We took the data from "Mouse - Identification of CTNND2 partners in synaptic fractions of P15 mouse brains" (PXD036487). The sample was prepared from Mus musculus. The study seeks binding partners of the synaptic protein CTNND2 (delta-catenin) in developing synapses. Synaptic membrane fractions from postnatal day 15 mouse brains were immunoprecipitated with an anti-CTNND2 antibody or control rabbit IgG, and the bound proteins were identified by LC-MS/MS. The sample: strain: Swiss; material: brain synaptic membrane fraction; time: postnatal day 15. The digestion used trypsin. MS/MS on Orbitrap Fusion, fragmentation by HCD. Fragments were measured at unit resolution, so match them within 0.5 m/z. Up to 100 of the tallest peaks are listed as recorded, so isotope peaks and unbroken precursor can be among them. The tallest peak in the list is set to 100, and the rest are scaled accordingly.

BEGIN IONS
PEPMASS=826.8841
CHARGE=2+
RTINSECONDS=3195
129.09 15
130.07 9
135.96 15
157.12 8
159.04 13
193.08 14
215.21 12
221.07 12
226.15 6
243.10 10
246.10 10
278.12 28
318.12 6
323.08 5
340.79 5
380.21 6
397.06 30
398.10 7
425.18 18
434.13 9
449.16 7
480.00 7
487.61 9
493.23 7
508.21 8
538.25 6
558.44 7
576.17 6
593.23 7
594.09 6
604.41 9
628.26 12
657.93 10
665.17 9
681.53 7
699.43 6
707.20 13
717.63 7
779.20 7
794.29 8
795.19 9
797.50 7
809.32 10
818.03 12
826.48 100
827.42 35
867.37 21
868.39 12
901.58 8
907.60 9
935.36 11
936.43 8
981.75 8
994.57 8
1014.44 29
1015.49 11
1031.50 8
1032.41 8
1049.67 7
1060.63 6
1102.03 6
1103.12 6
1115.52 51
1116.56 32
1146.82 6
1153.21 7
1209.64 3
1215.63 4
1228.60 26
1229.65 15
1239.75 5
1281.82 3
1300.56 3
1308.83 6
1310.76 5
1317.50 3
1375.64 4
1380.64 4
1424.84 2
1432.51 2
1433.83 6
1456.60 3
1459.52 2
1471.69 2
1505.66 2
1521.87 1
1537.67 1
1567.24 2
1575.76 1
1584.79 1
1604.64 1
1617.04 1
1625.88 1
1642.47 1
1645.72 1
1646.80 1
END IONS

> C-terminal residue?
Lysine, K.

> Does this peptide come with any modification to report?
Modifications to report: none.

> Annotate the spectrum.
1115.52 (y10), 1116.56 (y10 isotope), 1014.44 (y9), 278.12 (b3), 1228.60 (y11), 867.37 (y8), 425.18 (b4), 1229.65 (y11 isotope), 135.96 (imm(Y)), 129.09 (y1-H2O), 193.08 (a2), 868.39 (y8 isotope), 818.03 (precursor-H2O++), 221.07 (b2), 1015.49 (y9 isotope), 434.13 (y8++), 665.17 (y6), 449.16 (y4), 558.44 (y10++), 538.25 (b5), 1375.64 (y12)

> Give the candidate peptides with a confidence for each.
GYGFITFSDSECAKK
Reliability: near certain

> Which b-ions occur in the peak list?
b2, b3, b4 and b5.

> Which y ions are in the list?
y4, y6, y8, y9, y10, y11 and y12.